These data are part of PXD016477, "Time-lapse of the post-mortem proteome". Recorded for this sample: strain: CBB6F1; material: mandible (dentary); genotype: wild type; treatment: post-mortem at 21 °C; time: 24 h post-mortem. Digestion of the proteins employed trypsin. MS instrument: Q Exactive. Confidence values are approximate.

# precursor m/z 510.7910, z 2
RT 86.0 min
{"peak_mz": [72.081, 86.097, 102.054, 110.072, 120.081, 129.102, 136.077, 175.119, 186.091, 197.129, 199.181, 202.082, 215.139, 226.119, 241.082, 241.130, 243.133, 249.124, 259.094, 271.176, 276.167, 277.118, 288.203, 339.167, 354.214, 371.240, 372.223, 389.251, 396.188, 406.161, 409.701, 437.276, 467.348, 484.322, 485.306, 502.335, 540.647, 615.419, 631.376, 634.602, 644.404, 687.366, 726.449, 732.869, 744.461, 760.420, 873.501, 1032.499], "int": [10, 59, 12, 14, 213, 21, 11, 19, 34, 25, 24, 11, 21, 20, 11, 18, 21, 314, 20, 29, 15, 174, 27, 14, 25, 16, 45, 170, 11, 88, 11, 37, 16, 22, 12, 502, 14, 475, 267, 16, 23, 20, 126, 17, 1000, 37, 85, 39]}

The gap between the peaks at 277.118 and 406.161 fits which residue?
Gap 129.043: glutamate (E), residue mass 129.043.

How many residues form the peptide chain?
Number of residues: 8.

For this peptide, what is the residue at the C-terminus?
Residue: leucine or isoleucine (L/I).

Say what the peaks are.
L/I immonium 86.097 | E immonium 102.054 | F immonium 120.081 | LT-H2O internal 197.129 | LT internal 215.139 | EE-H2O internal 241.082 | EI internal 243.133 | a(2) 249.124 | EE internal 259.094 | y(2)-NH3 271.176 | b(2) 277.118 | y(2) 288.203 | y(3)-H2O 371.240 | y(3)-NH3 372.223 | y(3) 389.251 | b(3) 406.161 | y(4)-H2O 484.322 | y(4)-NH3 485.306 | y(4) 502.335 | y(5) 615.419 | y(6)-H2O 726.449 | y(6) 744.461 | y(7) 873.501

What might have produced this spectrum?
FEEILTRL
Probability: 99%

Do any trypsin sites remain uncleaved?
1 (after R7).

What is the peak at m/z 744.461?
Peak m/z 744.461 -> y(6): the last 6 residues (EILTRL), charge 1+.